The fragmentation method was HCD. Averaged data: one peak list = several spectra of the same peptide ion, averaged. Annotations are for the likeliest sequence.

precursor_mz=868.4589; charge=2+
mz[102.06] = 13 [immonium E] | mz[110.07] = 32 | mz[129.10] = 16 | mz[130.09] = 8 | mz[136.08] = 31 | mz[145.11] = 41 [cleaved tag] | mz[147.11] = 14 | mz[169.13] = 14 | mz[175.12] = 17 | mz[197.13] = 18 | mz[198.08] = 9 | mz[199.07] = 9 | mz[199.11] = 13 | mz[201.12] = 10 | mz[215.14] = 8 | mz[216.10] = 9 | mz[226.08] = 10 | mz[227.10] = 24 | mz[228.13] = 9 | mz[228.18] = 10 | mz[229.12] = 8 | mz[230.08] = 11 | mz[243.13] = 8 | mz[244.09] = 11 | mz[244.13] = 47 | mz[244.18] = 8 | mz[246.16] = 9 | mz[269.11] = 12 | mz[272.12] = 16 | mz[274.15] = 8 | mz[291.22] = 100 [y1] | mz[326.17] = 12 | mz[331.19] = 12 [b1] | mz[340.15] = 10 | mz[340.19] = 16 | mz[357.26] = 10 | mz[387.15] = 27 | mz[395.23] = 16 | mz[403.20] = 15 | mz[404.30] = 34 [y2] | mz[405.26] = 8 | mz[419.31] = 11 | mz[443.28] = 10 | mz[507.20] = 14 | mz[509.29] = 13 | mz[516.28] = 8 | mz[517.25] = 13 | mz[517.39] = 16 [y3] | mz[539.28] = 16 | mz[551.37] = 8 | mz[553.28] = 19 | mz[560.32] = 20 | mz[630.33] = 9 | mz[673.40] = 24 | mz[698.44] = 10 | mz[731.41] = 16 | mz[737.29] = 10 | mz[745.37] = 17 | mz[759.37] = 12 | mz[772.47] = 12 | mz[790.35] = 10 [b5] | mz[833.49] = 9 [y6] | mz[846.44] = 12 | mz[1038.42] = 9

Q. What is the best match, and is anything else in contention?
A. {"(itraq4)-WEESNLSNDLLK(itraq4)": 0.99}